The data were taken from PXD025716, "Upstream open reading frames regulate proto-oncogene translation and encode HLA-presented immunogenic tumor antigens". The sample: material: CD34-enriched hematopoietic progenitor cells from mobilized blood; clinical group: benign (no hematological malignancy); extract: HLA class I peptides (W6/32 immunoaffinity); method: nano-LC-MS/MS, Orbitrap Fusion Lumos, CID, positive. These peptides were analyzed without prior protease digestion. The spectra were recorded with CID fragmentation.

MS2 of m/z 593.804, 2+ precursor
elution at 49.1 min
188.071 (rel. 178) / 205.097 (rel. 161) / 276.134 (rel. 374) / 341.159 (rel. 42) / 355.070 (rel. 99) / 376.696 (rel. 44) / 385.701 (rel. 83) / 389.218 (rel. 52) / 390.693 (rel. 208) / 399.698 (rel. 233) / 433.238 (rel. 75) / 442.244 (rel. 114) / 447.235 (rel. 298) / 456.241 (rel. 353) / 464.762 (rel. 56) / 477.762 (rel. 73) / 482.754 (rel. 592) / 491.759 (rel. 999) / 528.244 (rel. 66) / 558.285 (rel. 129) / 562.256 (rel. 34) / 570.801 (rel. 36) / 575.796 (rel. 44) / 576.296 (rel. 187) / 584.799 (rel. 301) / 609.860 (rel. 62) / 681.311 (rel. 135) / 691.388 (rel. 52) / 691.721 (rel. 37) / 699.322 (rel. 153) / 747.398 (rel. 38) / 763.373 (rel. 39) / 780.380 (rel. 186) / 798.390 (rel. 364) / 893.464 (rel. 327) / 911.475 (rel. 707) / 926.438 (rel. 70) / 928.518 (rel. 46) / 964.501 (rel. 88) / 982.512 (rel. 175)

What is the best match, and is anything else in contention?
EEFRHVIAW
Chance of being right: 0.99
Runners-up: none found

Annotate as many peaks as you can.
205.097 y1; 276.134 y2; 341.159 b5-H2O²⁺; 389.218 y3; 390.693 b6-H2O²⁺; 399.698 b6²⁺; 447.235 b7-H2O²⁺; 456.241 b7²⁺; 464.762 y7²⁺; 482.754 b8-H2O²⁺; 491.759 b8²⁺; 584.799 precursor-H2O²⁺; 681.311 b5-H2O; 699.322 b5; 780.380 b6-H2O; 798.390 b6; 893.464 b7-H2O; 911.475 b7; 928.518 y7; 964.501 b8-H2O; 982.512 b8